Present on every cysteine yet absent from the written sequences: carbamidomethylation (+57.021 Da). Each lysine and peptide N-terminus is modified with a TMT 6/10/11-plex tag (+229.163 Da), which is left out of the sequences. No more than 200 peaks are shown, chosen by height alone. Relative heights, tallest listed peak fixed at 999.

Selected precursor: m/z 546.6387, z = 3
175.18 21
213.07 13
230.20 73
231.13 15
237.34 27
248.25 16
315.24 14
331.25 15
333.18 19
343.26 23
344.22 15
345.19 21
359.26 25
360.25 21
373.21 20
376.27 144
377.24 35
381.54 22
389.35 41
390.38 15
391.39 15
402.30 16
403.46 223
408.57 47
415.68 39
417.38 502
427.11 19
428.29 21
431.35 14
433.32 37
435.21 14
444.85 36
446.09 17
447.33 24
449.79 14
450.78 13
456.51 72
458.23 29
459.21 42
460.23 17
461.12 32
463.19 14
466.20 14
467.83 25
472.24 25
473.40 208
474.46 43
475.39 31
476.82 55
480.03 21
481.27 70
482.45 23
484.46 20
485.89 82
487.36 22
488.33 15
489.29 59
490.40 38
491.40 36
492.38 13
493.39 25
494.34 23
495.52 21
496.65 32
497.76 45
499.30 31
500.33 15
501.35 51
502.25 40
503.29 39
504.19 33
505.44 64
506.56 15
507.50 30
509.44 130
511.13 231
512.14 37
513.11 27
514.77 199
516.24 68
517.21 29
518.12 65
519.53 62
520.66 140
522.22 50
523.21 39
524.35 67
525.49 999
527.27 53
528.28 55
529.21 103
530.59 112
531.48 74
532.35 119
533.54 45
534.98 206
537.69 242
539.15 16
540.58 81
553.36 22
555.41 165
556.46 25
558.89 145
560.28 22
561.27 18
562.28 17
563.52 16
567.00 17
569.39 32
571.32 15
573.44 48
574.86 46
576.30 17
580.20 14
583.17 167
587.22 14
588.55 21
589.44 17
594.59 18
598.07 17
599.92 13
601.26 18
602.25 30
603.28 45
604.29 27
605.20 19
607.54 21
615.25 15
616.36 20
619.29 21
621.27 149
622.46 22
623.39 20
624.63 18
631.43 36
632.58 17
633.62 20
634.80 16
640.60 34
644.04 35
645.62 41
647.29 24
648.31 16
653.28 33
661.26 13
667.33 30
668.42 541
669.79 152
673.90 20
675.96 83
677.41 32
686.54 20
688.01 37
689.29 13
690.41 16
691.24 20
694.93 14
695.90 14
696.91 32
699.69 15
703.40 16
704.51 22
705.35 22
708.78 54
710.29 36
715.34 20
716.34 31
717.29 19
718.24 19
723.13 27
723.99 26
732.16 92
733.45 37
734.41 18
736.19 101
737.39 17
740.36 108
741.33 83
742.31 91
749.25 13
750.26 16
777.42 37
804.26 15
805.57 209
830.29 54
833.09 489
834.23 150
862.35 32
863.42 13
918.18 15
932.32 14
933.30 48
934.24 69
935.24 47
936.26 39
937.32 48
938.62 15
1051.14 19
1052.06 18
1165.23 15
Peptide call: LLVIHPDCQSAR
How sure: 0.99
Modified residues: only the fixed ones | Formula: C68[13C]4H121N20[15N]O20S | Precursor mass error: +1.3 ppm | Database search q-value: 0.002 | From protein: E3 ubiquitin-protein ligase TRIM71 (TRIM71, Q2Q1W2) | Protein positions: 771-782 | Precursor neutral mass: 1636.894 Da | Order not fixed by the main ion series: L2-V3, Q9-A11
Annotation: y1 175.18; y4 461.12; y5 621.27; y6 736.19; y7++ 417.38; y8++ 485.89; b1 343.26; b3 555.41; b4 668.42; b5 805.57; b5++ 403.46; b7++ 509.44; y5-H2O 603.28; a2 428.29; prec-H2O+++ 540.58; b3 isotope 556.46; y5 isotope 622.46

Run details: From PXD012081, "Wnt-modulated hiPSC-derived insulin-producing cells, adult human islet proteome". The sample was prepared from Homo sapiens. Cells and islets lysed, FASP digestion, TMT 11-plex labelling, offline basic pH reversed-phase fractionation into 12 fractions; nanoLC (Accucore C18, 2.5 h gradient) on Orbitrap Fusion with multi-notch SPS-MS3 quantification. Sample details: run type: fraction series; material: hiPSC-derived pancreatic endocrine cells and adult pancreatic islets (mixed in TMT pool); extract: basic pH reversed-phase peptide fraction. Digestion of the proteins employed trypsin. The measurements used Orbitrap Fusion as the mass spectrometer and CID for fragmentation. Fragment m/z values are accurate only to about 0.5.